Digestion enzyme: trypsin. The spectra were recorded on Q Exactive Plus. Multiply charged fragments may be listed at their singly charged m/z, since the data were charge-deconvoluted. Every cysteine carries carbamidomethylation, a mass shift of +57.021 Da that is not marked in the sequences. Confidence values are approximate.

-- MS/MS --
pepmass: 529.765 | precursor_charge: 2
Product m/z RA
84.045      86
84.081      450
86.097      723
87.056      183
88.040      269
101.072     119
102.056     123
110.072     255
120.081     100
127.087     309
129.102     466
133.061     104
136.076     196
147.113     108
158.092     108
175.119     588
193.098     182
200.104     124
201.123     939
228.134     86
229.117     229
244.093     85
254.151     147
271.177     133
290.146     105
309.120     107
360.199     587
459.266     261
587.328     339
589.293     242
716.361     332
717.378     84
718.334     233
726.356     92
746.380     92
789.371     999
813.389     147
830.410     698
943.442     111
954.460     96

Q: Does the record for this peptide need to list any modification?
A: No modifications to list.

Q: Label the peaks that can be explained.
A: 175.119 -> y1 +R; 360.199 -> y3 +GQ; 459.266 -> y4 +V; 587.328 -> y5 +Q; 716.361 -> y6 +E; 830.410 -> y7 +N; 229.117 -> b2 +DL; 158.092 -> y1-NH3; 813.389 -> y7-NH3; 88.040 -> a1; 201.123 -> a2; 228.134 -> internal LN; 244.093 -> internal NE; 84.045 -> Imm-E-H2O; 86.097 -> Imm-L/I; 87.056 -> Imm-N; 101.072 -> Imm-Q; 102.056 -> Imm-E

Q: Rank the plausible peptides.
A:
* DLNEQVGQR [0.99]

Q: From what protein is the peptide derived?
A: Chromosome partition protein Smc (smc_1, A0A0F6UF75), residues 239 to 247 (not unique: other genes encoding it, 3).

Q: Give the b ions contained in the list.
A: b2.

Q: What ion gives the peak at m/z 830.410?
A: At m/z 830.410: y7, corresponding to the last 7 residues (NEQVGQR), charge 1+.

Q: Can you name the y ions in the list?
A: y1, y3, y4, y5, y6 and y7.